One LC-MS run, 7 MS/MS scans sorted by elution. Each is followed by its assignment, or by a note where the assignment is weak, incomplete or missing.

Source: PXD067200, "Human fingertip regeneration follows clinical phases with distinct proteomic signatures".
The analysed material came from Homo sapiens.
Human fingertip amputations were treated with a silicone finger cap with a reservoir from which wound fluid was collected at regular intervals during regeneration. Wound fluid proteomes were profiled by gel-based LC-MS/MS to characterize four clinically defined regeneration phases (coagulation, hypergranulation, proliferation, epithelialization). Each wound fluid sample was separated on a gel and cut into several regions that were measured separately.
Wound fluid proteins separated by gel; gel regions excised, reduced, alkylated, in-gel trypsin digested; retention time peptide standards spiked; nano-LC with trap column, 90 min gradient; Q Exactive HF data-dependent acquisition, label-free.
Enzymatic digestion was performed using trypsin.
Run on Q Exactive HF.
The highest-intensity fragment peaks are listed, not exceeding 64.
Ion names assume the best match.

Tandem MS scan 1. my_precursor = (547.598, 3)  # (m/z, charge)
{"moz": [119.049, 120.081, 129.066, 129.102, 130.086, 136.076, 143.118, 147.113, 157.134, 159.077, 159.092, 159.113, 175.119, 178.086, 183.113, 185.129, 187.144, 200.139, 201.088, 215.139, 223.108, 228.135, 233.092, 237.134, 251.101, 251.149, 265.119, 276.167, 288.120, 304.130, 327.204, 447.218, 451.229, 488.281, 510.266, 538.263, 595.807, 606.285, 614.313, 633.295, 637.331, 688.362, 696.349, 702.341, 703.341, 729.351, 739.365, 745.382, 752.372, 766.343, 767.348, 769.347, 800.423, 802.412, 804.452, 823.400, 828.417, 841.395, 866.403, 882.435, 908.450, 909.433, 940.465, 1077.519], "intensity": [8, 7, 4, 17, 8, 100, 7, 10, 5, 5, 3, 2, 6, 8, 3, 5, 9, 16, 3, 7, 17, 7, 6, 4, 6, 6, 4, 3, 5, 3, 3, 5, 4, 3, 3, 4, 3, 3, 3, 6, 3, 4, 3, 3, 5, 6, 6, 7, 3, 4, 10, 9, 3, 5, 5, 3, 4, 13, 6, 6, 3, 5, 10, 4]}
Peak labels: y1 (147.113), y4 (447.218), y5 (633.295), y7 (841.395), y8 (940.465), y9 (1077.519), y10²⁺ (595.807), y13²⁺ (739.365), b2 (251.101), y1-H2O (129.102), y1-NH3 (130.086), y2-H2O (200.139), b2-H2O (233.092), b3-H2O (304.130), a2 (223.108), int. SA (159.077), int. AE (201.088), int. HV (237.134), int. LH (251.149), int. SAE (288.120), int. AELH (451.229), Imm-Y (136.076), Imm-W (159.092)
Peptide matches:
1. YSAELHVAHWNS(fo)AK (confidence 85%)

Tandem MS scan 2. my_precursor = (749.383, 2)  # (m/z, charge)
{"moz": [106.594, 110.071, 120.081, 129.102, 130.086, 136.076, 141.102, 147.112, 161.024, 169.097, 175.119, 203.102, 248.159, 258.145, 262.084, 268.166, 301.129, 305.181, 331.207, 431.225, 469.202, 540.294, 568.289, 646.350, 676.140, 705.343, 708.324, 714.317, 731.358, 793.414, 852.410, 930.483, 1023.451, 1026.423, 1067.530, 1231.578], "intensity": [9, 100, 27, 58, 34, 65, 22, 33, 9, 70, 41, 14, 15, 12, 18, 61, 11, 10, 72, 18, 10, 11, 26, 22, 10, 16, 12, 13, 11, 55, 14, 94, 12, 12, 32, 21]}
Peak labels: y1 (175.119), y3 (331.207), y6 (646.350), y7 (793.414), y8 (930.483), y9 (1067.530), b2 (169.097), b3 (268.166), b4 (431.225), b5 (568.289), b6 (705.343), b7 (852.410), a2 (141.102), a5 (540.294), int. YH (301.129), Imm-H (110.071), Imm-F (120.081), Imm-Y (136.076)
Peptide matches:
1. (+26)-AAVYHHFISDGVR (confidence 90%)

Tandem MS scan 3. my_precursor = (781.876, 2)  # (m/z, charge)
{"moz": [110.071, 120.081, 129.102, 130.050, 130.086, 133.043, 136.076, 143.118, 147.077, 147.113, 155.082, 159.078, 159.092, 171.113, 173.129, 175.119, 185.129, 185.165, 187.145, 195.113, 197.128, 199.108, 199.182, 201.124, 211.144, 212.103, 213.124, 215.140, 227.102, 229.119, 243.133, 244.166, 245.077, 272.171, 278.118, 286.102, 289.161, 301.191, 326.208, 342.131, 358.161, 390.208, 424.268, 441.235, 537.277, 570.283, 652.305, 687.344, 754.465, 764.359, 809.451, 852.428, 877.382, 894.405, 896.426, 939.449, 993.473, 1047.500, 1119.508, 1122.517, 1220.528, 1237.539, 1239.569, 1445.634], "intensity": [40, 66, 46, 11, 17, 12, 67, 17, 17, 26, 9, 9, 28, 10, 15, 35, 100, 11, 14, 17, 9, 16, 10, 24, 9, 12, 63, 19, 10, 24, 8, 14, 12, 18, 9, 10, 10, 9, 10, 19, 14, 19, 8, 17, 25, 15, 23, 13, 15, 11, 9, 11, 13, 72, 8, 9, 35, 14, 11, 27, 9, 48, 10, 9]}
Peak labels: y1 (175.119), y2 (289.161), y3 (390.208), y4 (537.277), y5 (652.305), y7 (894.405), y8 (993.473), y9 (1122.517), y10 (1237.539), b2 (213.124), b3 (326.208), b4 (441.235), b5 (570.283), y7-NH3 (877.382), y10-NH3 (1220.528), b2-H2O (195.113), a2 (185.129), int. ID-CO (201.124), int. ID (229.119), int. DE (245.077), int. IDE (358.161), Imm-F (120.081)
Peptide matches:
1. (ac)-GLIDEVNQDFTNR (confidence 85%)

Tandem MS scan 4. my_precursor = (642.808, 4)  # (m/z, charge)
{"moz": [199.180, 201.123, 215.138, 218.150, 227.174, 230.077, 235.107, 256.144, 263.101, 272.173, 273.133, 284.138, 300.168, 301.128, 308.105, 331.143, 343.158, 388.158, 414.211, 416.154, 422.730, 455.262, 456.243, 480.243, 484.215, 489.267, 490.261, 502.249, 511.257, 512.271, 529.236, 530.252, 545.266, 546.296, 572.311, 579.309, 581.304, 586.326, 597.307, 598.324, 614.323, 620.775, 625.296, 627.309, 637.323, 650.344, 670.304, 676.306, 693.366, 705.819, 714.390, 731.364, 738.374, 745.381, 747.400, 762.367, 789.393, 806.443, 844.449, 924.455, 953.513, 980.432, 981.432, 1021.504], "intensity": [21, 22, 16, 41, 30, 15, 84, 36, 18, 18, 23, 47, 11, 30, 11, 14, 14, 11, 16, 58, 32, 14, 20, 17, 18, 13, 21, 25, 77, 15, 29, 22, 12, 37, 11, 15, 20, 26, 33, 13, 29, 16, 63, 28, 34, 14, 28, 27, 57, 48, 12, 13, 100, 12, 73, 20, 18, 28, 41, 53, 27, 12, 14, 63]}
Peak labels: no assignments
Peptide matches: no reliable match

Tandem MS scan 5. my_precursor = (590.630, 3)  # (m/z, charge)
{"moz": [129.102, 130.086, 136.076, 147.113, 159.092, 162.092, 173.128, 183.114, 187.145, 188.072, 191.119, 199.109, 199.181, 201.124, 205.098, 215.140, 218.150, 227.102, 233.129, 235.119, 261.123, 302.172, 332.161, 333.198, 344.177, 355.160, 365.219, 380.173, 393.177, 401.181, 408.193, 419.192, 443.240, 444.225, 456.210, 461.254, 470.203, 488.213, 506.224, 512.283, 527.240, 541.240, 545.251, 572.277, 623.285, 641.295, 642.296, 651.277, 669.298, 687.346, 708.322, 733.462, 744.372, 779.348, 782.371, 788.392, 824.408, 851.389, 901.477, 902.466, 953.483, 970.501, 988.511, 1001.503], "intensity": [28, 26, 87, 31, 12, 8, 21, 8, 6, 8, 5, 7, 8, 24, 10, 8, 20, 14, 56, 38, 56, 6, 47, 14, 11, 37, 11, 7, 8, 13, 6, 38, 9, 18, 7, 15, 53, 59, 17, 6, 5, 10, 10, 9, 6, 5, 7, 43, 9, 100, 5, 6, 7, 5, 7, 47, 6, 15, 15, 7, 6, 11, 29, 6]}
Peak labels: y1 (147.113), y3 (461.254), y5 (687.346), y5²⁺ (344.177), y6 (788.392), y7 (901.477), y8 (988.511), b2 (261.123), b3 (332.161), b4 (419.192), b5 (506.224), b7 (782.371), y1-H2O (129.102), y1-NH3 (130.086), y3-H2O (443.240), y3-NH3 (444.225), y4-H2O (572.277), y8-H2O (970.501), b4-H2O (401.181), b5-H2O (488.213), b6-H2O (651.277), b8-H2O (851.389), a1 (162.092), a2 (233.129), int. LS-CO (173.128), int. LS-H2O (183.114), int. LT-CO (187.145), int. TP (199.109), int. LS (201.124), int. LT (215.140), int. PE (227.102), int. SLT (302.172), int. PEQ (355.160), int. TPEQ (456.210), int. PEQW (541.240), Imm-Y (136.076), Imm-W (159.092)
Peptide matches:
1. (+26)-YAASSYLSLTPEQWK (confidence 85%)

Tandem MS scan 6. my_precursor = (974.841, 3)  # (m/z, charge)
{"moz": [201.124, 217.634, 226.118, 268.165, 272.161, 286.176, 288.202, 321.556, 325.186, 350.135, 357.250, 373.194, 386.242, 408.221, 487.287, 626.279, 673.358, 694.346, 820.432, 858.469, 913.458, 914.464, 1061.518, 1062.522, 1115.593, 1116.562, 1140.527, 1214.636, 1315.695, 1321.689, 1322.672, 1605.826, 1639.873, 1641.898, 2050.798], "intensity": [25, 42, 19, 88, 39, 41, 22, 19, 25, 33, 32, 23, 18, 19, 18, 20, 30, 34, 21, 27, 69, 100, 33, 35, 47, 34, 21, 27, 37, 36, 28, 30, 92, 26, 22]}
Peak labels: y5 (487.287), y7 (673.358), y10 (1115.593), y11 (1214.636), y12 (1315.695), y16 (1639.873), y16²⁺ (820.432), b3 (286.176), b8 (858.469), b3-H2O (268.165), b20-H2O²⁺ (1116.562), int. PGA (226.118), int. AVT (272.161), int. PGAV (325.186), int. SDF (350.135)
Peptide matches:
1. ATLVC(cam)LISDFYPGAVTVAWK(cam)ADGSPVK (confidence 35%)

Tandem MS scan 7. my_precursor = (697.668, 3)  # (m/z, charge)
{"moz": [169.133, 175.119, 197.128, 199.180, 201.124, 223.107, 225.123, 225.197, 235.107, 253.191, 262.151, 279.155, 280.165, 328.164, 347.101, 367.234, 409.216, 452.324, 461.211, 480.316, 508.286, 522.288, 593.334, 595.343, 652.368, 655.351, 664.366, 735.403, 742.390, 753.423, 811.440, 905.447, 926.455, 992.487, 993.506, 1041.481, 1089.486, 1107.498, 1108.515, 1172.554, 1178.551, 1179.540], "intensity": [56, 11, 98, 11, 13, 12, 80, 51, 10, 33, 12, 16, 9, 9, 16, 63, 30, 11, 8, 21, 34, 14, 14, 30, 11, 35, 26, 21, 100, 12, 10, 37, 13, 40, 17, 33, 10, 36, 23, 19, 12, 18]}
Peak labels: y1 (175.119), y2 (262.151), y3 (409.216), y4 (508.286), y5 (655.351), y6 (742.390), y7 (905.447), y8 (992.487), y9 (1107.498), y10 (1178.551), b2 (253.191), b3 (367.234), b4 (480.316), b5 (595.343), b6 (652.368), b7 (753.423), y9-H2O (1089.486), b7-H2O (735.403), a2 (225.197), a4 (452.324), int. SF (235.107), int. C(cam)AD (347.101)
Peptide matches:
1. (+26)-LLNLDGTC(cam)ADSYSFVFSR (confidence 90%)